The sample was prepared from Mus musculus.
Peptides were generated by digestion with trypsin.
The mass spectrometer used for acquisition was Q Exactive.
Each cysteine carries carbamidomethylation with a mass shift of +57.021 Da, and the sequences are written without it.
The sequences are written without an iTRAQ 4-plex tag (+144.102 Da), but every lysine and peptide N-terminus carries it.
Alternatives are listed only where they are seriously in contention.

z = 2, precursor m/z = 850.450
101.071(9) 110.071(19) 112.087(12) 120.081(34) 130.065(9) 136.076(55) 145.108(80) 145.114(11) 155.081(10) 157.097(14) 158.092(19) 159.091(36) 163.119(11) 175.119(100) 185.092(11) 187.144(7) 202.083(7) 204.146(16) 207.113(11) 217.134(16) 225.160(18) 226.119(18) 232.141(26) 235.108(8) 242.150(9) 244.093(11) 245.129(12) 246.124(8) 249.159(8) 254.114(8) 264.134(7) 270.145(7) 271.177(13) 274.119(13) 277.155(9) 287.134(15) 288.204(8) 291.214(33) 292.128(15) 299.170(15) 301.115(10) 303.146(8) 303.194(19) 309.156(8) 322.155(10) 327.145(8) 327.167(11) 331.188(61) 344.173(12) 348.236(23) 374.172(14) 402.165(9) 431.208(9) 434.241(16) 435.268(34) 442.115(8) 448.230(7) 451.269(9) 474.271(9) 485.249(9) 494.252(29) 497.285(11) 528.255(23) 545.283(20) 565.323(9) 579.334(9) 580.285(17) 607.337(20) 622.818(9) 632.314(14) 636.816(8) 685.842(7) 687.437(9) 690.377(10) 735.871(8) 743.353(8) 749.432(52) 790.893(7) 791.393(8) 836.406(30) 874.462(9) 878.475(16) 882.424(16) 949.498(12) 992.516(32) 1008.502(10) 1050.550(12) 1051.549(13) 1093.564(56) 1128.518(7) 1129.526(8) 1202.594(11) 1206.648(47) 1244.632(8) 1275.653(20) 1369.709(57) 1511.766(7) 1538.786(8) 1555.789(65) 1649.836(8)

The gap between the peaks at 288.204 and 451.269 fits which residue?
The difference is 163.065, which corresponds to tyrosine (Y), residue mass 163.063.

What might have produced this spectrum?
1) WYLTNEGIQYLR	99%

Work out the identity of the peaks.
175.119 -> y1 +R | 288.204 -> y2 +L | 451.269 -> y3 +Y | 749.432 -> y6 +GIQ | 878.475 -> y7 +E | 992.516 -> y8 +N | 1093.564 -> y9 +T | 1206.648 -> y10 +L | 1369.709 -> y11 +Y | 331.188 -> b1 +W | 494.252 -> b2 +Y | 607.337 -> b3 +L | 158.092 -> y1-17 | 271.177 -> y2-17 | 434.241 -> y3-17 | 690.377 -> b4-18 | 303.194 -> a1 | 299.170 -> int. GIQ | 301.115 -> int. NEG | 402.165 -> int. TNEG | 101.071 -> imm. Q | 112.087 -> imm. R-17 | 136.076 -> imm. Y | 159.091 -> imm. W | 145.108 -> tag ion

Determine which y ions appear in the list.
y1, y2, y3, y6, y7, y8, y9, y10 and y11.

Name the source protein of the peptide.
Small ribosomal subunit protein eS10 (Rps10, P63325), residues 69 to 80; number of other genes with the same peptide: 1.

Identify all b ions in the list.
b1, b2 and b3.